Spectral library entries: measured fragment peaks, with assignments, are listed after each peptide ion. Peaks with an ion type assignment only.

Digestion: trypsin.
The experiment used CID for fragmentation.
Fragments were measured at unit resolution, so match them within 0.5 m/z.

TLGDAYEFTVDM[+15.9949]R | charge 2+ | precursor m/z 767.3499
913.2   1.00 "y7+"
758.3   0.91 "precursor-H2O++"
784.3   0.82 "y6+"
732.3   0.75 "b7-H2O+"
1319.4   0.65 "y11+"
1076.3   0.59 "y8+"
536.1   0.55 "y4+"
1147.4   0.52 "y9+"
637.1   0.47 "y5+"
437.2   0.42 "y3+"
914.2   0.42 "y7+ 13C"
733.4   0.41 "b7-H2O+ 13C"
716.7   0.40 "y12++"
How sure: 99%